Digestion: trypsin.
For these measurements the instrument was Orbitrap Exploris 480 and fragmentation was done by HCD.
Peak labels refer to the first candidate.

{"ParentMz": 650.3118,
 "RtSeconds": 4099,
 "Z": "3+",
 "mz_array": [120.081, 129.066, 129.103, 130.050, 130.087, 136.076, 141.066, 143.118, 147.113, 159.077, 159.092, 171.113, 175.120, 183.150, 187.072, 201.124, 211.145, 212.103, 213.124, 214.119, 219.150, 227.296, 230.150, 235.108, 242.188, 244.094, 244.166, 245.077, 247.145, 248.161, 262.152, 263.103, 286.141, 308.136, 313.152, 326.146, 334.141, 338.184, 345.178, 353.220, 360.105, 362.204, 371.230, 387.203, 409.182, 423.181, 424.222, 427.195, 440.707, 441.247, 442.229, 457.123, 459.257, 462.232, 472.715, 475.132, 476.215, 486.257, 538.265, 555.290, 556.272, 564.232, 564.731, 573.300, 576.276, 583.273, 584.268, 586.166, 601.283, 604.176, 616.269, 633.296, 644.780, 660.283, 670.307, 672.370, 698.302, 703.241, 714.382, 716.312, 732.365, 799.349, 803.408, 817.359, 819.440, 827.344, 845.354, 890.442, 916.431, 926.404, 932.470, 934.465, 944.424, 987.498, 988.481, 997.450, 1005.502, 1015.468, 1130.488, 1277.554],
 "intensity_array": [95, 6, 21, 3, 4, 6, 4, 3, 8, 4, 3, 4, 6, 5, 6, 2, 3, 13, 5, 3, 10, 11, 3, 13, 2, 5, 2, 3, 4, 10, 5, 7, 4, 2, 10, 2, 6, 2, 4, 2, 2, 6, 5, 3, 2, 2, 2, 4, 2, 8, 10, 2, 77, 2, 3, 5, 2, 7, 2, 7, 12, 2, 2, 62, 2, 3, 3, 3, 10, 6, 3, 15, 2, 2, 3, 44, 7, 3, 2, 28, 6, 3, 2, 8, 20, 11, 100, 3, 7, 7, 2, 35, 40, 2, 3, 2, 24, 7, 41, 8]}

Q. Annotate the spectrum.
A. {"120.081": "imm(F)", "129.103": "y1-H2O", "130.087": "y1-NH3", "143.118": "int(VA-CO)", "147.113": "y1", "159.077": "int(AD-CO)", "171.113": "int(VA)", "187.072": "int(AD)", "212.103": "int(NP)", "214.119": "int(VN)", "219.150": "int(FV-CO)", "230.150": "y2-H2O", "235.108": "int(DF-CO)", "242.188": "b2", "245.077": "int(ED)", "247.145": "int(FV)", "248.161": "y2", "263.103": "int(DF)", "286.141": "int(VAD)", "313.152": "int(PNT)", "326.146": "int(NPN)", "334.141": "int(ADF)", "345.178": "y3-NH3", "353.220": "b3-H2O", "360.105": "int(EDD)", "362.204": "y3", "371.230": "b3", "423.181": "b7²⁺", "427.195": "int(NPNT)", "441.247": "y4-H2O", "442.229": "y4-NH3", "459.257": "y4", "472.715": "b8²⁺", "475.132": "int(EDDD)", "476.215": "int(DFVN)", "486.257": "b4", "555.290": "y5-H2O", "556.272": "y5-NH3", "573.300": "y5", "583.273": "b5-H2O", "601.283": "b5", "672.370": "y6", "698.302": "b6-H2O", "716.312": "b6", "817.359": "a7", "819.440": "y7", "827.344": "b7-H2O", "845.354": "b7", "916.431": "a8", "926.404": "b8-H2O", "934.465": "y8", "944.424": "b8", "987.498": "y9-H2O", "988.481": "y9-NH3", "997.450": "b9-H2O", "1005.502": "y9", "1015.468": "b9", "1130.488": "b10", "1277.554": "b11"}

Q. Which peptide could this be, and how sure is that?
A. KLEDDDEVADFVNPNTK
Confidence: 99%